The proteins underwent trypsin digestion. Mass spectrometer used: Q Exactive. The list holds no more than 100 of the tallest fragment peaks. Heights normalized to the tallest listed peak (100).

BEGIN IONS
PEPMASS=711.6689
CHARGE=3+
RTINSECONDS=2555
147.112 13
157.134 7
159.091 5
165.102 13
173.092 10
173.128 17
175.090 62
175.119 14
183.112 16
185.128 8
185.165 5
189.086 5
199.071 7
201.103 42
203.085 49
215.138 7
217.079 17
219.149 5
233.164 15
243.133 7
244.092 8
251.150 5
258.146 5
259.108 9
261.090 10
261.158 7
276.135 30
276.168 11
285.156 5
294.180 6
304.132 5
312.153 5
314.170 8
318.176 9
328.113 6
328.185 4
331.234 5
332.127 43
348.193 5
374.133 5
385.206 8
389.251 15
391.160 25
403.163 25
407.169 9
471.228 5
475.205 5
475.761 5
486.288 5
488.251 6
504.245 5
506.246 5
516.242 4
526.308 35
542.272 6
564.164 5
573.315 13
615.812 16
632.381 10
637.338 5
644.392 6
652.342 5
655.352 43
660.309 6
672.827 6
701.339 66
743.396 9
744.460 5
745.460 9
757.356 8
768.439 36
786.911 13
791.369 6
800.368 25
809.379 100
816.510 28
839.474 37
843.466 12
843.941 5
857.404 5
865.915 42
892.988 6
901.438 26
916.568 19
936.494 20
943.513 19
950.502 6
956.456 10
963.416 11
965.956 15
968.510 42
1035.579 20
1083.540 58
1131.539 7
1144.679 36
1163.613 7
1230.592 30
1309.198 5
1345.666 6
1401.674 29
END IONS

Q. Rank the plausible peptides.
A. AMEALSEGNFDEAIEHLTR (confidence 0.99)

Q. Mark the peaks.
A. {"175.119": "y1", "276.168": "y2", "389.251": "y3", "526.308": "y4", "655.352": "y5", "328.185": "y5++", "768.439": "y6", "839.474": "y7", "968.510": "y8", "1083.540": "y9", "542.272": "y9++", "1230.592": "y10", "615.812": "y10++", "672.827": "y11++", "1401.674": "y12", "701.339": "y12++", "809.379": "y14++", "865.915": "y15++", "901.438": "y16++", "965.956": "y17++", "203.085": "b2", "332.127": "b3", "403.163": "b4", "516.242": "b5", "637.338": "y5-H2O", "950.502": "y8-H2O", "475.761": "y8-H2O++", "757.356": "y13-NH3++", "800.368": "y14-H2O++", "857.404": "y15-NH3++", "175.090": "a2", "304.132": "a3", "488.251": "a5", "157.134": "internal AL-CO", "185.128": "internal AL", "215.138": "internal LT", "243.133": "internal IE", "251.150": "internal HL", "261.090": "internal ME", "314.170": "internal EAL"}

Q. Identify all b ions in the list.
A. b2, b3, b4 and b5.

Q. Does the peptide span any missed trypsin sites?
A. Missed cleavages: none.

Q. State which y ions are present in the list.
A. y1, y2, y3, y4, y5, y6, y7, y8, y9, y10, y11, y12, y14, y15, y16 and y17.